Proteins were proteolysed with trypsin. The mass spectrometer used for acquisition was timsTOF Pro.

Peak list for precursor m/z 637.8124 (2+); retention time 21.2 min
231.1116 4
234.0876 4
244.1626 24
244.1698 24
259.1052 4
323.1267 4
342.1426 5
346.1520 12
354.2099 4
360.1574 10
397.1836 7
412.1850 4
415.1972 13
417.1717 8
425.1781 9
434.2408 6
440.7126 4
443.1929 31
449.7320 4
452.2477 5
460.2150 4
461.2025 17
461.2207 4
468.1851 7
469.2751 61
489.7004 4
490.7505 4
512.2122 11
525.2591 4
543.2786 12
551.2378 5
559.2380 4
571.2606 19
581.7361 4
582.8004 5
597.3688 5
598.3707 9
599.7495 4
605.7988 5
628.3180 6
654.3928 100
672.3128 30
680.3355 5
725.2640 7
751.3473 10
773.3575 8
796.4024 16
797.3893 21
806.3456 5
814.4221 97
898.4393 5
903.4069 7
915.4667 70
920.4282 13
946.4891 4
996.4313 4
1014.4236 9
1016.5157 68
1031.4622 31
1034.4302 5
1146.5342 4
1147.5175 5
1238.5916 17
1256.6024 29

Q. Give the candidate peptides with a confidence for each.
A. (-17.03)-QFTTC(+57.02)GKPQPK (firm)

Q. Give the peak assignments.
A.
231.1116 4 a2
234.0876 4 ?
244.1626 24 y2
244.1698 24 ?
259.1052 4 b2
323.1267 4 ?
342.1426 5 b3-H2O
346.1520 12 internal-C(+57.02)GK
354.2099 4 y3-H2O
360.1574 10 b3
397.1836 7 ?
412.1850 4 ?
415.1972 13 ?
417.1717 8 ?
425.1781 9 ?
434.2408 6 ?
440.7126 4 ?
443.1929 31 b4-H2O
449.7320 4 y8-NH3^2+
452.2477 5 y4-NH3
460.2150 4 ?
461.2025 17 b4
461.2207 4 ?
468.1851 7 ?
469.2751 61 y4
489.7004 4 ?
490.7505 4 ?
512.2122 11 ?
525.2591 4 ?
543.2786 12 ?
551.2378 5 ?
559.2380 4 ?
571.2606 19 ?
581.7361 4 ?
582.8004 5 ?
597.3688 5 y5
598.3707 9 ?
599.7495 4 ?
605.7988 5 ?
628.3180 6 ?
654.3928 100 y6
672.3128 30 ?
680.3355 5 ?
725.2640 7 ?
751.3473 10 ?
773.3575 8 ?
796.4024 16 ?
797.3893 21 y7-NH3
806.3456 5 b7
814.4221 97 y7
898.4393 5 y8-NH3
903.4069 7 b8
915.4667 70 y8
920.4282 13 ?
946.4891 4 ?
996.4313 4 ?
1014.4236 9 b9-NH3
1016.5157 68 y9
1031.4622 31 b9
1034.4302 5 ?
1146.5342 4 ?
1147.5175 5 ?
1238.5916 17 ?
1256.6024 29 ?